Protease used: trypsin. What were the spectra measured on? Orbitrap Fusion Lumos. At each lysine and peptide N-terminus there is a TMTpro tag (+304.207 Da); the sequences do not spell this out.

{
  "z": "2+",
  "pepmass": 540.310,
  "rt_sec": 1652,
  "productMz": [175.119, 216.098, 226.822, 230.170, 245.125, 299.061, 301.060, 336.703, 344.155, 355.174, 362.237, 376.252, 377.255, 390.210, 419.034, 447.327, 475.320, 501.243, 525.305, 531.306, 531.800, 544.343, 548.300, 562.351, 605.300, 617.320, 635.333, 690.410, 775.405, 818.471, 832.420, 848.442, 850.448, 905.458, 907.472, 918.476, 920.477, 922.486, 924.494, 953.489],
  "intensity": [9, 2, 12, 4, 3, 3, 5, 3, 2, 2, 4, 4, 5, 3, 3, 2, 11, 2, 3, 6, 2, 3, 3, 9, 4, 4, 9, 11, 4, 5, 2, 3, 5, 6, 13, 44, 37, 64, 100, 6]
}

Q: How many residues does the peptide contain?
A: Number of residues: 7.

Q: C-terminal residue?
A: Arginine (R).

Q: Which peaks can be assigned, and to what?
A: 175.119 -> y1, 245.125 -> y2-NH3, 362.237 -> b1, 390.210 -> y3, 447.327 -> a2, 475.320 -> b2, 501.243 -> y4-NH3, 531.306 -> parent-H2O²⁺, 531.800 -> parent-NH3²⁺, 544.343 -> b3-H2O, 562.351 -> b3, 605.300 -> y5, 690.410 -> b4, 818.471 -> b5

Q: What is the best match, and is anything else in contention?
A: GLSQQSR [0.99]

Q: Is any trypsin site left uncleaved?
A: Count: 0.